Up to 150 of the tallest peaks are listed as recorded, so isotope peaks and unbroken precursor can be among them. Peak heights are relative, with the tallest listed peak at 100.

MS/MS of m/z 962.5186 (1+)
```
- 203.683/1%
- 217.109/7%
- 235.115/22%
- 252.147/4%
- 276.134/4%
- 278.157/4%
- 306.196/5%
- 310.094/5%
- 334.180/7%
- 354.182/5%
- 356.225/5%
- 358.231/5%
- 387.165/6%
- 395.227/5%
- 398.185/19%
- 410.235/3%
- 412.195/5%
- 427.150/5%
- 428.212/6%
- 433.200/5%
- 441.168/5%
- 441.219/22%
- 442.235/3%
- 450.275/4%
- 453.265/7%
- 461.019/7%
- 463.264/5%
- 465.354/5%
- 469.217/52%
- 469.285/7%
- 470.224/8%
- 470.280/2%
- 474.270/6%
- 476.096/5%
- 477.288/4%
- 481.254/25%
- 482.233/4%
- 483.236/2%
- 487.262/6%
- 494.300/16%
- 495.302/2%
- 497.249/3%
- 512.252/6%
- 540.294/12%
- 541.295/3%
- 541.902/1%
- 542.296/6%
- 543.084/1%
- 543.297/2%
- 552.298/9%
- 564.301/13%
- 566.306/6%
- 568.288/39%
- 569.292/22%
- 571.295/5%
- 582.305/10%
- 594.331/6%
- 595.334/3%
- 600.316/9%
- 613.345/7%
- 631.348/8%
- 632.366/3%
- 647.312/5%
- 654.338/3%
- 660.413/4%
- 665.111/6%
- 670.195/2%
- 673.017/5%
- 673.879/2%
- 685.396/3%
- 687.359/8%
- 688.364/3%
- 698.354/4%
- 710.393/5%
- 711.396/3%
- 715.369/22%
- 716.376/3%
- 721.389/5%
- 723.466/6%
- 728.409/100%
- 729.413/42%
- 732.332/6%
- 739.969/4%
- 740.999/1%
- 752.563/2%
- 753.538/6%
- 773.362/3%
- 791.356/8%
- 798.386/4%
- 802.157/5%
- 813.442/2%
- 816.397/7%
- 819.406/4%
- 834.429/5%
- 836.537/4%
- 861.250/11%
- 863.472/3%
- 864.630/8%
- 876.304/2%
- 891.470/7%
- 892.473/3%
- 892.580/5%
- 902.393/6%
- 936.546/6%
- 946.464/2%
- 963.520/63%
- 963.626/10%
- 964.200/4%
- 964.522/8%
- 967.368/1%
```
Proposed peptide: AYPHVFTK [very high]
Mods: none | Formula: C47H67N11O11 | Mass error: +9.5 ppm | Matched intensity: 52% | Cleavages seen: 7 of 7 | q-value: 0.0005 | Species: Homo sapiens | Measured neutral mass: 961.511 Da
Labelled peaks: y3 395.23 | y4 494.30 | y5 631.35 | y6 728.41 | y7 891.47 | b2 235.12 | b4 469.22 | b5 568.29 | b6 715.37 | b7 816.40 | y5-H2O 613.35 | y6-H2O 710.39 | b7-H2O 798.39 | a4 441.22 | a5 540.29 | a6 687.36 | YPH internal 398.19 | PHVF internal 481.25 | YPHV internal 497.25 | PHVFT internal 582.31 | b4 M+1 470.22 | y4 M+1 495.30 | a5 M+1 541.30 | b5 M+1 569.29 | a6 M+1 688.36 | y6-H2O M+1 711.40 | b6 M+1 716.38 | y6 M+1 729.41 | y7 M+1 892.47

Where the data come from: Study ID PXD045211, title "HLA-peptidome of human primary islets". Species sampled: Homo sapiens. Sample details: material: pancreatic islets; clinical group: non-diabetic donor; treatment: none (untreated); extract: HLA class I-bound peptides (W6/32 immunoprecipitation). Protease treatment was omitted before the peptides were measured. MS/MS acquired on timsTOF SCP.